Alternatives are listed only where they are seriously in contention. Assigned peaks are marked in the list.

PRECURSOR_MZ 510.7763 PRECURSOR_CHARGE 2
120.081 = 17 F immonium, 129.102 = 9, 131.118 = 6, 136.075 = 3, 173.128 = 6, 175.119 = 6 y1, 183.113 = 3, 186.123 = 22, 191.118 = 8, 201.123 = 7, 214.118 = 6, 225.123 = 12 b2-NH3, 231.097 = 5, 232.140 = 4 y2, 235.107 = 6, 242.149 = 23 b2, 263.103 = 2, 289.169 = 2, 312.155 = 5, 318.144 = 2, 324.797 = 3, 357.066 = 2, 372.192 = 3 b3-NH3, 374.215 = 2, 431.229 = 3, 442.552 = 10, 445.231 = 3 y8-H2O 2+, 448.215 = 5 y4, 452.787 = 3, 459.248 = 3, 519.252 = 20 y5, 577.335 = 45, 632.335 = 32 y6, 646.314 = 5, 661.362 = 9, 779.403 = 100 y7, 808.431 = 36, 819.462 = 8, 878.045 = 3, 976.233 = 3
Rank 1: LQFLASEGR
Est. probability: 99%
Precursor error: -1.9 ppm | Matched intensity: 49% | Backbone bonds with an ion: 6 of 8 | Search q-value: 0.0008 | Order taken from the database: L1-Q2, S6-E7

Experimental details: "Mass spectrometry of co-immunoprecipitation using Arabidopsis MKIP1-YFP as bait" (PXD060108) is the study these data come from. Sample from Arabidopsis thaliana. Sample conditions: strain: Col-0; extract: anti-YFP co-immunoprecipitate. The proteins had been digested by trypsin. The measurements were made on Q Exactive. The peak lists were processed by MaxQuant, which moves fragments of known charge to their 1+ m/z.